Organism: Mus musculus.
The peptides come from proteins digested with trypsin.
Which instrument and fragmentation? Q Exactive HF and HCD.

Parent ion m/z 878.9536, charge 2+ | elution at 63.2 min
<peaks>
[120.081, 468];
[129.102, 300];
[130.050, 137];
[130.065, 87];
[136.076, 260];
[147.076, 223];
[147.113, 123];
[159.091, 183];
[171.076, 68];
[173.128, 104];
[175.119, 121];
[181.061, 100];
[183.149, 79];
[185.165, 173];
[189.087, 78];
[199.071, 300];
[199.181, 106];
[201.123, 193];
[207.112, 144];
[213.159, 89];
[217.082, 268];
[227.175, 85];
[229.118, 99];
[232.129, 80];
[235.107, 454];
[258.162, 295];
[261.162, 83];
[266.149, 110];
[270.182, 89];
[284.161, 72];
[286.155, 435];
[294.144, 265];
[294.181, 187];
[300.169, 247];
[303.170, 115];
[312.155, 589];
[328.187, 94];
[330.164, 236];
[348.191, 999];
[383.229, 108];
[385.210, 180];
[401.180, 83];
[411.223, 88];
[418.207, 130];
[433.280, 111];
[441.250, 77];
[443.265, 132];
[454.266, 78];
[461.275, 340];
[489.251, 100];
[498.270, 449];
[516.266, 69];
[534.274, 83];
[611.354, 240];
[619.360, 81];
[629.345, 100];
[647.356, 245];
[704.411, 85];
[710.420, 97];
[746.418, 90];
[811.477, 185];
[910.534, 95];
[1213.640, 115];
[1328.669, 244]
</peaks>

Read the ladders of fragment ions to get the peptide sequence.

In neutral form, the 2+ precursor at m/z 878.9536 has a mass of 1755.893 Da.

Stepping through the y ions from the C-terminus, beginning from water plus a proton (19.018):
y1 147.113: +128.095 = K
y2 294.181: +147.068 = F
y3 441.250: +147.069 = F
y4 498.270: +57.020 = G
y5 611.354: +113.084 = L/I
y6 710.420: +99.066 = V
y7 811.477: +101.057 = T
y8 910.534: +99.057 = V
y(n) 1213.640: +303.106 = an unassigned stretch
y(n) 1328.669: +115.029 = D
Delta (MH+ - last y): 428.23 = an unassigned stretch

b series, N-terminal residue first, counted from a proton (1.007):
b2 217.082: +216.075 = perhaps C + L/I, or D + T, or E + S (order unknown)
b3 330.164: +113.082 = L/I

Between the cleavages of b 330.164 and y 1328.669, by the precursor mass: 99.07 = V

These steps get as far as [216.075]LVD[303.106]VTVLGFFK, leaving the gaps open. L stands for leucine or isoleucine, which have the same mass.

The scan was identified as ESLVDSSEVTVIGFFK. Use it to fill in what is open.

Gap 216.075 -> ES (216.075)
Gap 303.106 -> SSE (303.107)
Its calculated mass is 1755.893 Da, and the precursor gives 1755.893.

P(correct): 99%
Annotated peaks:
ion	m/z
imm. F	120.081
y1-H2O	129.102
y1	147.113
a2	189.087
b2-H2O	199.071
b2	217.082
VIG internal	270.182
y2	294.181
b3-H2O	312.155
LVD internal	328.187
b3	330.164
b4-H2O	411.223
y3	441.250
y4	498.270
y5	611.354
y6	710.420
y7	811.477
y8	910.534
y11	1213.640
y12	1328.669